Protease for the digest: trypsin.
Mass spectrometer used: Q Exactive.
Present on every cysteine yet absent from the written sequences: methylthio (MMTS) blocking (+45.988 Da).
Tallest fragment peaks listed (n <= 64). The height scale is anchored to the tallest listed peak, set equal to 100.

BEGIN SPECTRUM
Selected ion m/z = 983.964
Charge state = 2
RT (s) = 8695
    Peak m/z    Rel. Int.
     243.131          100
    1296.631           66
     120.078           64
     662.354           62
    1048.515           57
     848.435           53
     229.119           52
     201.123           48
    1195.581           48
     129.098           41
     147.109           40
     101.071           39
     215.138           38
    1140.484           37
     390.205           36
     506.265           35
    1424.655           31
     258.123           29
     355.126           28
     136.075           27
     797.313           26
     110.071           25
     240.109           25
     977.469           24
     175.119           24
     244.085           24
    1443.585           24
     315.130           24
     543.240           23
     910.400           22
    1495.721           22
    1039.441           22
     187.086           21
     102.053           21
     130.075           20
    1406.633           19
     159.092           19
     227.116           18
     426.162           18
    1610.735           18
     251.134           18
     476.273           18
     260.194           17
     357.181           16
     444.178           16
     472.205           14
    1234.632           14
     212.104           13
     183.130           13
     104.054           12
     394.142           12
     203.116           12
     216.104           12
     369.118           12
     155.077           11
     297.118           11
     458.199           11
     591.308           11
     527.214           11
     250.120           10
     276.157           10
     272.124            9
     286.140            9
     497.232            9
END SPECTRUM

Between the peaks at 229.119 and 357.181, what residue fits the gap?
The distance between the peaks is 128.062, which fits the residue mass of glutamine (Q), 128.059.

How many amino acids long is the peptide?
It contains 17 residues.

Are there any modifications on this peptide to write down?
Negative.

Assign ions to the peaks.
260.19 y2
506.27 y4
662.35 y6
848.44 y7
977.47 y8
1048.52 y9
1195.58 y10
1296.63 y11
1495.72 y13
229.12 b2
357.18 b3
472.21 b4
543.24 b5
201.12 a2
272.12 int GVD
315.13 int QDA
101.07 Q immonium
104.05 M immonium
159.09 W immonium

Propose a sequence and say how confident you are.
VEQDAQTFAEWGVDMLK
Match confidence: 0.99
Apparently also in the isolation window: LEFMDGMTELGCDSIEK [z=2] - y2 276.16, b3 390.21, y4 476.27, y7 797.31, y8 910.40, y9 1039.44, y13 1443.59